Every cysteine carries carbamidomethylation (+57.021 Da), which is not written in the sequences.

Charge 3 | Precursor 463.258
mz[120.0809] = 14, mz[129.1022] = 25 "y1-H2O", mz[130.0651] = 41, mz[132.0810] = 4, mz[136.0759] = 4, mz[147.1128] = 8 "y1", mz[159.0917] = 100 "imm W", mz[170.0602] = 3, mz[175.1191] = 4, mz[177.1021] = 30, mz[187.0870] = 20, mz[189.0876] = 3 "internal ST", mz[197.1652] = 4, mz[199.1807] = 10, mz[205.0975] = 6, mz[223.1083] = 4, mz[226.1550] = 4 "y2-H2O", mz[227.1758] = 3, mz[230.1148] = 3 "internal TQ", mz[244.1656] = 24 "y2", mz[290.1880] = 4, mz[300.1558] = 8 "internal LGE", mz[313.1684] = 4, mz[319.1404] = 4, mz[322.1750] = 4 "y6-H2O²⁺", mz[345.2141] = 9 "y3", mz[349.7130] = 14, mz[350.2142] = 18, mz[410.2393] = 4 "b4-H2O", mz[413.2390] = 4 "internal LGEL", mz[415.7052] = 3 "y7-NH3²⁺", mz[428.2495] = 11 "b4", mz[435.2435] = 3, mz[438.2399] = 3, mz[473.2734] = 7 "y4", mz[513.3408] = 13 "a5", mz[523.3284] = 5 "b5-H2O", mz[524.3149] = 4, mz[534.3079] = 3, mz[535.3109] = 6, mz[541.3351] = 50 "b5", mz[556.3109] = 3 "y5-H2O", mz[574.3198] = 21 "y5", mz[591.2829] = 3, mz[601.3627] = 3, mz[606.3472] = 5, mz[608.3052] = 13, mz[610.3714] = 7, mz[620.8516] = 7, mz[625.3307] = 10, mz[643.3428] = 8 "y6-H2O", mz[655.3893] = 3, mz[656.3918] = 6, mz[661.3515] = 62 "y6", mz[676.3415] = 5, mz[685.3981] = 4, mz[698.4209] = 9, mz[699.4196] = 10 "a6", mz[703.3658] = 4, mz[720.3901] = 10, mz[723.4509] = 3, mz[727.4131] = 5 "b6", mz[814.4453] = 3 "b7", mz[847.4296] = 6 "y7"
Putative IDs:
* KLGELWSTQTPK (prob. 99%)
Mods: none
Chemical formula: C63H102N16O19
Explained intensity: 57%

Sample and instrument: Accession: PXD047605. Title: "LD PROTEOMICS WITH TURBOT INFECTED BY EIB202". The biological material was derived from Scophthalmus maximus. The peptides come from proteins digested with trypsin. MS2 spectra: HCD, acquired on Q Exactive HF.